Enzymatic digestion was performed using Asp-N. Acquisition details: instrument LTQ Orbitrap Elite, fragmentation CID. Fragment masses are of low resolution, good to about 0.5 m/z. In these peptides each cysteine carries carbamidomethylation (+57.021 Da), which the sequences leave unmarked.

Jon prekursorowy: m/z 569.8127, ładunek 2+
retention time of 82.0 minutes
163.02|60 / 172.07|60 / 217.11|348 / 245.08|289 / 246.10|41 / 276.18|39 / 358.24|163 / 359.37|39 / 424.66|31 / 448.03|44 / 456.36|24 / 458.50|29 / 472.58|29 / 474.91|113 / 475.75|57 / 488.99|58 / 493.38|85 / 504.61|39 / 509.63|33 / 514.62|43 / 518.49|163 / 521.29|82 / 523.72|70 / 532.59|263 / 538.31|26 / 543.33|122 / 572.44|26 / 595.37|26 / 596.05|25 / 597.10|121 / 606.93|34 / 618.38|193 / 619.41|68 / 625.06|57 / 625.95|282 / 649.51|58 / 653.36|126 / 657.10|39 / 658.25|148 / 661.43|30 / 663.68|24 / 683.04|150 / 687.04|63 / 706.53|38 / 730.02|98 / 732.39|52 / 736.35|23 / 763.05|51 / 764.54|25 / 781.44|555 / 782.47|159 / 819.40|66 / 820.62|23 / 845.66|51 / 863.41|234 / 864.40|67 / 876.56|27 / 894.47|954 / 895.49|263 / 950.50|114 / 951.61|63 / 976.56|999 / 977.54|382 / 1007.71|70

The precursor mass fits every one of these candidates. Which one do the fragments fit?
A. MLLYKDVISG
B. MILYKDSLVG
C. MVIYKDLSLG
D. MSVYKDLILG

A, MLLYKDVISG. Matched b and y ion counts: 17 for A, 12 for B, 7 for C and 6 for D.

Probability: 99%
Ion assignments: y(2) 163.02, a(2) 217.11, b(2) 245.08, y(3) 276.18, b(3) 358.24, b(3) 13C 359.37, a(4) 493.38, b(4) 521.29, b(9)^2+ 532.59, y(6) 618.38, y(6) 13C 619.41, b(5) 649.51, y(7) 781.44, y(7) 13C 782.47, b(7) 863.41, b(7) 13C 864.40, y(8)-H2O 876.56, y(8) 894.47, y(8) 13C 895.49, b(8) 976.56, b(8) 13C 977.54, y(9) 1007.71